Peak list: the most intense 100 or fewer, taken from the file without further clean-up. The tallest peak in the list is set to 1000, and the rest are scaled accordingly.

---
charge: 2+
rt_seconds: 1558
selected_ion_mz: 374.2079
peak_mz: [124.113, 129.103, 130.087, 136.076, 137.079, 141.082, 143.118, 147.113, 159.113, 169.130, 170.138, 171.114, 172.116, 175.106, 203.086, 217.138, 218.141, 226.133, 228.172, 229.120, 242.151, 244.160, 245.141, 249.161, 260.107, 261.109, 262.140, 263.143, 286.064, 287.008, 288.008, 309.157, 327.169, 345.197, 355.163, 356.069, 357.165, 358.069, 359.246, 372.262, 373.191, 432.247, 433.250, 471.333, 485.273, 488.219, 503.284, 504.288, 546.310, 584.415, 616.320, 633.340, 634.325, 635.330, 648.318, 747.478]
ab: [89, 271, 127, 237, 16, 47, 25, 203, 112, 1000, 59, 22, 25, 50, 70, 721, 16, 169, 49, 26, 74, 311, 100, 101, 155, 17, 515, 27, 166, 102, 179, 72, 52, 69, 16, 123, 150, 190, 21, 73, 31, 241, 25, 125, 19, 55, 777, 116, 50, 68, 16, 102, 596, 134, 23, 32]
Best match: IMAGLDK
Probability: 0.99
Competing matches: -
Mods: none | Formula: C32H58N8O10S | Mass error: +2.1 ppm | Intensity explained: 51% | Species: Brucella abortus
Identified fragments:
129.103: y1-H2O
130.087: y1-NH3
143.118: GL-CO internal
147.113: y1
171.114: GL internal
203.086: MA internal
217.138: a2
218.141: a2 iso1
229.120: LD internal
242.151: AGL internal
260.107: MAG internal
261.109: MAG internal iso1
262.140: y2
263.143: y2 iso1
373.191: MAGL internal
432.247: y4
433.250: y4 iso1
485.273: y5-H2O
503.284: y5
504.288: y5 iso1
616.320: y6-H2O
634.325: y6
635.330: y6 iso1

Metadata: Sample: Brucella abortus. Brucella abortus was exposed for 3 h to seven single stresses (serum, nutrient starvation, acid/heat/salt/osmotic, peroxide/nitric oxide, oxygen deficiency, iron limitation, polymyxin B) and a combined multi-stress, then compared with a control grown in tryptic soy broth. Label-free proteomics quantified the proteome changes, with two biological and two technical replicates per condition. Conditions of this sample: strain: 104-M; material: cells. Protease for the digest: trypsin. Instrument for these spectra: Q Exactive.